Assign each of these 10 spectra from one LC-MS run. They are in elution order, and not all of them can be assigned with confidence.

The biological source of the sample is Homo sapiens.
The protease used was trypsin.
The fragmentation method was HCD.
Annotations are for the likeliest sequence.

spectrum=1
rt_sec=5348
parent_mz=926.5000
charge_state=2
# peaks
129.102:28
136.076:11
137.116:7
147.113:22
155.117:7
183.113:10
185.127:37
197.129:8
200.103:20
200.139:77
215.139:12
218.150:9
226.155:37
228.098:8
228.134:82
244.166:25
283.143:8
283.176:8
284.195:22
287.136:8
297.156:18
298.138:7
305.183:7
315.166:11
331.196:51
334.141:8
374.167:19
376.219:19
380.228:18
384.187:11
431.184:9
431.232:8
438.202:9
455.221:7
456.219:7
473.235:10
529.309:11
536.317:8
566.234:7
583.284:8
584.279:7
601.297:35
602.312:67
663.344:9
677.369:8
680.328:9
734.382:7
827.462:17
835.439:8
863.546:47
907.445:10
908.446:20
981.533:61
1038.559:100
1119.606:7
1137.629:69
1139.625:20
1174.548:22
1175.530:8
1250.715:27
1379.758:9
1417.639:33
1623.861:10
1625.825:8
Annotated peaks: 1038.56 is y11+; 228.13 is b2+; 200.14 is a2+; 1137.63 is y12+; 602.31 is y6+; 981.53 is y10+; 226.16 is int PK; 601.30 is b6+; 129.10 is y1-H2O+; 1250.72 is y13+; 147.11 is y1+; 200.10 is int AQ; 374.17 is int SSAQ; 376.22 is y4+; 297.16 is b3-H2O+; 380.23 is int PGPK; 827.46 is y8+; 315.17 is b3+; 384.19 is b4-H2O+; 473.24 is b5+; 1623.86 is y17+; 218.15 is y2+; 583.28 is b6-H2O+; 287.14 is int SAQ; 283.18 is int GPK; 1119.61 is y12-H2O+; 305.18 is y3+; 298.14 is b3-NH3+; 455.22 is b5-H2O+
Call: NISSAQIVGPGPKPEASAK via the M+1 peak, good, 90%
Formula: C80H135N23O27
Taxon: Homo sapiens

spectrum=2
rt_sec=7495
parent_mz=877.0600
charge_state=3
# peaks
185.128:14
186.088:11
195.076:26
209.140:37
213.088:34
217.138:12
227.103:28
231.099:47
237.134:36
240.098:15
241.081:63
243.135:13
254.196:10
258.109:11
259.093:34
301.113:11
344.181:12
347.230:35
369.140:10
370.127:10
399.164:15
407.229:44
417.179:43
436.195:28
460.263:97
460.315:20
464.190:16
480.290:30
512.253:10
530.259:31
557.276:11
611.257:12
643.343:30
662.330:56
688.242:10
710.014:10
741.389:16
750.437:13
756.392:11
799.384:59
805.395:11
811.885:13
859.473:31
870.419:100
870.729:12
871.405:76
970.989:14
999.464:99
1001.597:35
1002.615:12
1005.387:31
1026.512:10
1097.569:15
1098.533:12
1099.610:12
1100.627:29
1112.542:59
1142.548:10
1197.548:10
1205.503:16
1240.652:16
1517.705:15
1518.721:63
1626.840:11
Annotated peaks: 870.42 is y7+; 999.46 is y8+; 460.26 is y3+; 241.08 is b2-H2O+; 799.38 is y6+; 1112.54 is y9+; 662.33 is y5+; 231.10 is a2+; 259.09 is b2+; 1240.65 is y10+; 240.10 is int EQ-H2O; 970.99 is y15++; 243.14 is int LE; 870.73 is prec-H2O+++; 301.11 is int DGQ; 258.11 is int EQ; 186.09 is int GQ; 805.40 is y13-NH3++; 557.28 is y4-H2O+; 370.13 is b3-H2O+; 688.24 is b6+; 1026.51 is y16-NH3++
Call: EEEDGQWKEEQKLEAHSDWVR via the M+1 peak, fair, 65%; else EEEDGQ(+0.98)WKEEQKLEAHSDWVR, speculative, 20%; else EEEDGQWKEEQ(+0.98)KLEAHSDWVR, speculative, 5%
Taxon: Homo sapiens

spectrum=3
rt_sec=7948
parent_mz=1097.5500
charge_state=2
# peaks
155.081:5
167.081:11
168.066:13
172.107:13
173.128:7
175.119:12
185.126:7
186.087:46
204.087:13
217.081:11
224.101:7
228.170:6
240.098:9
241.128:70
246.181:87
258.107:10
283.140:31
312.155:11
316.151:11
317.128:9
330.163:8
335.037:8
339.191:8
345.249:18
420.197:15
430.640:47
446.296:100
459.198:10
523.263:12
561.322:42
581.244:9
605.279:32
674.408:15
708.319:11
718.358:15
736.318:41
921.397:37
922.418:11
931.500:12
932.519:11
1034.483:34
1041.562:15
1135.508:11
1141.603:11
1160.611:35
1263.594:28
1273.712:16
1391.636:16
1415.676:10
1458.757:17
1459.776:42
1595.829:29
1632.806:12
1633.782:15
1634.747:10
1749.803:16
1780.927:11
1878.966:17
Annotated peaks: 446.30 is y4+; 246.18 is y2+; 186.09 is b3+; 561.32 is y5+; 736.32 is b8+; 921.40 is b10+; 1160.61 is y10+; 1034.48 is b11+; 605.28 is int PGQHGQ; 283.14 is int PGQ; 1595.83 is y14+; 1263.59 is b13+; 345.25 is y3+; 1391.64 is b14+; 1041.56 is y9-H2O+; 674.41 is y6+; 1633.78 is b16+; 420.20 is int PGQH; 931.50 is y8+; 316.15 is int DTV; 1780.93 is y16+; 708.32 is a8+; 312.16 is int LDT-H2O; 217.08 is int DT; 258.11 is int QE; 317.13 is b4+; 581.24 is b7-H2O+; 240.10 is int QE-H2O; 330.16 is int LDT; 228.17 is y2-H2O+; 155.08 is int PG
Call: GAGMPGQHGQITQQELDTVVK, firm, 99%
Formula: C92H152N28O32S
Taxon: Homo sapiens

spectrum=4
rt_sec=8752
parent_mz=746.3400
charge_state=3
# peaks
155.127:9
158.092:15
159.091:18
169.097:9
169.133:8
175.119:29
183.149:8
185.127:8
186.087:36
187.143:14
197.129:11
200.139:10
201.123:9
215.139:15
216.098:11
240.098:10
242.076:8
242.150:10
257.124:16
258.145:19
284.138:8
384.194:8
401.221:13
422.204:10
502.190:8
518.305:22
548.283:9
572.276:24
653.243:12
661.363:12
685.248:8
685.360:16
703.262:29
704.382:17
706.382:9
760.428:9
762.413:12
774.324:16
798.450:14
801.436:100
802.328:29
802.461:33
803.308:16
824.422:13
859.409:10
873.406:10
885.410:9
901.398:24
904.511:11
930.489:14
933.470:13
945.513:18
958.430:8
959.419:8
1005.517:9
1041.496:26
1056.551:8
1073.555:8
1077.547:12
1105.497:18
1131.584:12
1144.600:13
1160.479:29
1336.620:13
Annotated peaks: 801.44 is y6+; 802.33 is b7+; 1160.48 is b11+; 703.26 is b6+; 175.12 is y1+; 901.40 is b8+; 518.31 is y4+; 159.09 is imm W; 704.38 is y5+; 158.09 is y1-NH3+; 930.49 is y7+; 401.22 is y6++; 1336.62 is y11+; 1077.55 is y8+; 216.10 is int TN; 859.41 is y15-H2O++; 873.41 is a8+; 958.43 is b9+; 284.14 is int PW; 502.19 is b4+; 685.25 is b6-H2O+
Call: DRDDNSVVGSDFEPWTNKR, firm, 99%
Formula: C94H141N29O35
Taxon: Homo sapiens

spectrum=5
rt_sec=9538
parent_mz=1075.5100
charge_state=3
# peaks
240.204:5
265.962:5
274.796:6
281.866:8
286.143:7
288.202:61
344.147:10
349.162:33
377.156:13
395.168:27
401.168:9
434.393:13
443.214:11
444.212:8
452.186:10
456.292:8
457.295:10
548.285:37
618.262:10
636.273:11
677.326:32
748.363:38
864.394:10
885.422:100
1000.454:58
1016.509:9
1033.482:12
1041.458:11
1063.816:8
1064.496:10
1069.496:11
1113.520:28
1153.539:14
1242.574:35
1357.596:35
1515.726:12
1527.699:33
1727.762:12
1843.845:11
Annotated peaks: 885.42 is y7+; 288.20 is y2+; 1000.45 is y8+; 748.36 is y6+; 548.29 is y4+; 1242.57 is y10+; 1357.60 is y11+; 1527.70 is y13+; 677.33 is y5+; 1113.52 is y9+; 395.17 is b4+; 1153.54 is b11+; 377.16 is b4-H2O+; 1727.76 is y15+; 1069.50 is prec-H2O+++; 443.21 is y7++; 636.27 is b7-H2O+; 452.19 is b5+; 864.39 is y15++
Call: EAGHGTTKEEITKDAEGLDEIDHAEMELR, firm, 99%
Formula: C133H214N38O53S
Taxon: Homo sapiens

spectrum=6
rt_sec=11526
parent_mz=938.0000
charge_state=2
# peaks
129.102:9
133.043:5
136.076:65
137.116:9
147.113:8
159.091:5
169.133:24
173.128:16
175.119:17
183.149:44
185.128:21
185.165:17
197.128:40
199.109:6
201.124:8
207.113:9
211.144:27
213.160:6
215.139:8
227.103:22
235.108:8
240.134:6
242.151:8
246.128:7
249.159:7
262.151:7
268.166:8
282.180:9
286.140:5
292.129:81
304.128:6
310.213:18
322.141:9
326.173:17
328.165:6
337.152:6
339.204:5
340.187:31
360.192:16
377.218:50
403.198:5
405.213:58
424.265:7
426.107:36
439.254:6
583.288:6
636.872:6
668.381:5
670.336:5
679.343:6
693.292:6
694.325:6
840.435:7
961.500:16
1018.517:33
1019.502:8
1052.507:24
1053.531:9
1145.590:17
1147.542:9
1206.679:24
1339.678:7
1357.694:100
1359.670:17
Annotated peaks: 1357.69 is y13+; 292.13 is b3+; 136.08 is imm Y; 405.21 is b4+; 377.22 is a4+; 1018.52 is y10+; 340.19 is int PLQ(+0.98); 175.12 is y1+; 961.50 is y9+; 1147.54 is y11+; 268.17 is int PGL; 262.15 is y2+; 1339.68 is y13-H2O+; 679.34 is y13++; 670.34 is y13-H2O++
Call: AGYIIPLQ(+0.98)GPGLTTTESR, firm, 99%
Formula: C83H135N21O28
Taxon: Homo sapiens

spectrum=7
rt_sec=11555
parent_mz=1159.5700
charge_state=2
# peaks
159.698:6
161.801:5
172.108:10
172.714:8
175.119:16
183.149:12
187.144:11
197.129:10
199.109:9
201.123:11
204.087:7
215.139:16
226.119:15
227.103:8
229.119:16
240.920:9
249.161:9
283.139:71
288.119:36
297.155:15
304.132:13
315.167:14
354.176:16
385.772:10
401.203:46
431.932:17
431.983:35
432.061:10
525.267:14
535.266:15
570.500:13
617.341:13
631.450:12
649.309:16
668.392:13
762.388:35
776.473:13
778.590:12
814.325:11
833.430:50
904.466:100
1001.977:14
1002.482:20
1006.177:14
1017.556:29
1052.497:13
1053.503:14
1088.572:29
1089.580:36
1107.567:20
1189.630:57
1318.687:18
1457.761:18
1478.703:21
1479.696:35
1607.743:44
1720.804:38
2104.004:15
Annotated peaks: 904.47 is y8+; 283.14 is int PGQ; 1189.63 is y11+; 833.43 is y7+; 1607.74 is y14+; 1720.80 is y15+; 1089.58 is y10+ isotope; 762.39 is y6+; 1479.70 is y13+ isotope; 1017.56 is y9+; 1088.57 is y10+; 1478.70 is y13+; 1002.48 is y18++ isotope; 1318.69 is y12+; 354.18 is int APGQ; 649.31 is y5+; 175.12 is y1+; 535.27 is y4+; 297.16 is b3-H2O+; 226.12 is b2-H2O+; 525.27 is int PGQLE; 1001.98 is y18++; 315.17 is b3+; 227.10 is b2-NH3+
Call: DKAPGQLEC(+57.02)ETAIAALNSC(+57.02)LR via the M+1 peak, good, 90%
Formula: C95H161N29O34S2
Taxon: Homo sapiens

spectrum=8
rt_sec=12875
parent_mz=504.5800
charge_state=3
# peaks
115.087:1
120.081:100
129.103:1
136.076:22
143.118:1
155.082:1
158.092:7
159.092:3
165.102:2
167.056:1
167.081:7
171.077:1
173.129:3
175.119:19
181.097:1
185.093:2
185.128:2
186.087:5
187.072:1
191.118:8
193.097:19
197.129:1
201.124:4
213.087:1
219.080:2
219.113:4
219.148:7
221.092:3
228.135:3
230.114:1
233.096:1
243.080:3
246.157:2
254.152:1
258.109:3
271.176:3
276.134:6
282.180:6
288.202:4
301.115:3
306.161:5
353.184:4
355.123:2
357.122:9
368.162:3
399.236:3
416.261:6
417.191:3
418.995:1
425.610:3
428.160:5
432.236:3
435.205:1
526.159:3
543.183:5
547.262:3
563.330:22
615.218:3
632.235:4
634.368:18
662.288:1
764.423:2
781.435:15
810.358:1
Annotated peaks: 120.08 is imm F; 563.33 is y4+; 175.12 is y1+; 634.37 is y5+; 781.44 is y6+; 357.12 is b3-H2O+; 191.12 is int FA-CO; 158.09 is y1-NH3+; 416.26 is y3+; 276.13 is int FQ; 428.16 is b4-H2O+; 543.18 is b5-H2O+; 186.09 is int NA; 288.20 is y2+; 219.11 is int FA; 632.24 is b6+; 399.24 is y3-NH3+; 258.11 is int ADA; 301.12 is int NAD; 243.08 is b2-H2O+; 271.18 is y2-NH3+; 187.07 is int AD; 233.10 is a2+
Call: EMNADAVFAFQLR, firm, 99%
Formula: C67H102N18O20S
Taxon: Homo sapiens

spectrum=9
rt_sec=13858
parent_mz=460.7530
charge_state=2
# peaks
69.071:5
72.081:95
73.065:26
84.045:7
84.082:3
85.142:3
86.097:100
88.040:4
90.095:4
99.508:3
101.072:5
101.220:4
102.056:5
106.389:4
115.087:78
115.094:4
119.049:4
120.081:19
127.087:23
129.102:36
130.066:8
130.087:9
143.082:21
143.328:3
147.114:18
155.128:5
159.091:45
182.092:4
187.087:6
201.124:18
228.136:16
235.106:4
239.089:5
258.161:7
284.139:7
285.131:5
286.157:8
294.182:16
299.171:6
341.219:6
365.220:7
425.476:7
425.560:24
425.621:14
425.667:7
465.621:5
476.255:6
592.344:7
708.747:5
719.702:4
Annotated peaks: 72.08 is imm V; 115.09 is a1+; 159.09 is imm W; 129.10 is y1-H2O+; 143.08 is b1+; 120.08 is imm F; 147.11 is y1+; 294.18 is y2+; 228.14 is int VQ; 130.09 is y1-NH3+; 286.16 is int WV; 258.16 is int WV-CO; 84.05 is imm Q-NH3; 592.34 is y5+; 365.22 is y3+; 476.26 is y4-NH3+; 299.17 is int VQA; 101.07 is imm Q; 84.08 is imm K-NH3
Call: (+43.01)-VWVQAFK, firm, 99%
Formula: C45H65N11O10
Taxon: Homo sapiens

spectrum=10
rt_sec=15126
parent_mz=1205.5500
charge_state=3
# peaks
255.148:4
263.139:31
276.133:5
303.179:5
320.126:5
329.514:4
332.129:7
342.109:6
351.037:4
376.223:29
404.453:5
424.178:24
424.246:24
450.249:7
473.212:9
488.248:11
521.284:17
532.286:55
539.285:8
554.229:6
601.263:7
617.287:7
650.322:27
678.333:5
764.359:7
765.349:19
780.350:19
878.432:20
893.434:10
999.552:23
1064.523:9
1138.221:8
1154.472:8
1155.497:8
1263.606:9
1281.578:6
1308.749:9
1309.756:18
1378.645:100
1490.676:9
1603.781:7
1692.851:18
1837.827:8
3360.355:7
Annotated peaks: 1378.65 is y12+; 263.14 is b2+; 376.22 is b3+; 650.32 is y5+; 878.43 is y7+; 765.35 is y6+; 521.28 is y4+; 1064.52 is y9+; 539.29 is b4+; 450.25 is y3+; 1281.58 is y11+; 276.13 is int FQ; 303.18 is y2+
Call: YVLYPN(+0.98)NFQFQYDVSSAAQPGC(+57.02)SVLDEAFQR, speculative, 20%; else YVLYPNN(+0.98)FQFQYDVSSAAQPGC(+57.02)SVLDEAFQR, speculative, 20%; else YVLYPNNFQFQYDVSSAAQPGC(+57.02)SVLDEAFQR via the M+1 peak, speculative, 15%; else YVLYPNNFQ(+0.98)FQYDVSSAAQPGC(+57.02)SVLDEAFQR, speculative, 10%